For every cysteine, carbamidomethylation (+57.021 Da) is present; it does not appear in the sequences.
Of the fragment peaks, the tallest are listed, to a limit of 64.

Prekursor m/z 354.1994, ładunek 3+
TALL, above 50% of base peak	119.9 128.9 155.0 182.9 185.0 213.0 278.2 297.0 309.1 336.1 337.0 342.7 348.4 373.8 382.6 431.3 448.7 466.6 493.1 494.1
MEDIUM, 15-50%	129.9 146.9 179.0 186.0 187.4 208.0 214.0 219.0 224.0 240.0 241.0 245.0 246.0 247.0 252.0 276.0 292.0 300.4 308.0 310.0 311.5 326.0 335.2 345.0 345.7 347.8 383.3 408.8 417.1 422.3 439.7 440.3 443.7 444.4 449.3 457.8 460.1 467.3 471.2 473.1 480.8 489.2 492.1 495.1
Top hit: [Gln->pyro-Glu]-QANFKDKVK, 99%
PTMs: cyclisation to pyroglutamate on the N-terminus
Formula: C48H77N13O14
Precursor mass error: +4.8 ppm
Intensity explained: 24%
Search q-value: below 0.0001
Order not fixed by the main ion series: Q1-A2, D6-K7
Peak assignments:
immonium F 119.9
y1 146.9
a2 155.0
b2 182.9
y4(2+) 245.0
y2 246.0
b3 297.0
y5(2+) 309.1
y6(2+) 382.6
y7(2+) 439.7
b8(2+) 457.8
y4 489.2

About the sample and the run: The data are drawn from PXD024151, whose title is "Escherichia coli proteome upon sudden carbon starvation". This sample is of Escherichia coli origin. Conditions of this sample: material: cells. The proteins were cleaved with trypsin. Acquisition: CID on LTQ Orbitrap Elite. Fragment tolerance: 0.5 m/z.